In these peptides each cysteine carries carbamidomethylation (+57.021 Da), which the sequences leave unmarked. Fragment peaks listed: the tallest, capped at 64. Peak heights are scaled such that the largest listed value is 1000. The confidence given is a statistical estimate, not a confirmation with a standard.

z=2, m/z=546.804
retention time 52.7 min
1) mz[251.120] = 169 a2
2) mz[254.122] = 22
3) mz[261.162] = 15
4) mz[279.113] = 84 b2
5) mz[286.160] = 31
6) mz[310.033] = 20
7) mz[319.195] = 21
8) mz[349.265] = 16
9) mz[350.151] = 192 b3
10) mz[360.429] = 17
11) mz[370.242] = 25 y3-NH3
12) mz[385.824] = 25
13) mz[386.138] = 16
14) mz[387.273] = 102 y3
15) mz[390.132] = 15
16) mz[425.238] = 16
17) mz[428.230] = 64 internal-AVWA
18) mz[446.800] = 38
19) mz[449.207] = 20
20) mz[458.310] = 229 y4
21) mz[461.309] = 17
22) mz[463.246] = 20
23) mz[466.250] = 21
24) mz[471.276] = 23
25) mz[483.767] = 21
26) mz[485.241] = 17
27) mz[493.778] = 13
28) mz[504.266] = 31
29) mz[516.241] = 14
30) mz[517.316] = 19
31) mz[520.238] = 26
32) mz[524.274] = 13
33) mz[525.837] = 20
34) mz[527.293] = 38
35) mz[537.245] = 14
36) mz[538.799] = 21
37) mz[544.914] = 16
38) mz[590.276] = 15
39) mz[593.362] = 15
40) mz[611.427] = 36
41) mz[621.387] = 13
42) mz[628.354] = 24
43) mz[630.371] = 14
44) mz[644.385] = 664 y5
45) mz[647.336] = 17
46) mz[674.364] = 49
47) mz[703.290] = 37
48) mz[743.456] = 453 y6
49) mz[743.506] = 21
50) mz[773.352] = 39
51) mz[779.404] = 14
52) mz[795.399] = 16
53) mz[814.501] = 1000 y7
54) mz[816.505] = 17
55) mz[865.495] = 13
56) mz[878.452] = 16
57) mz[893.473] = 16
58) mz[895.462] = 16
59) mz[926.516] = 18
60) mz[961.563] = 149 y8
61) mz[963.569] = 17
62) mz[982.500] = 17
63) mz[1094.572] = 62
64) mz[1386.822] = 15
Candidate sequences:
1. MFAVWAVLR (prob. 0.99)
Elemental formula: C53H81N13O10S; Share of listed intensity explained: 73%

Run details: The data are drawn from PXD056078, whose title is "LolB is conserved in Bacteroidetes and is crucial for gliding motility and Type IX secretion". Sample organism: Flavobacterium johnsoniae. The peptides come from proteins digested with trypsin. Which instrument? timsTOF Pro.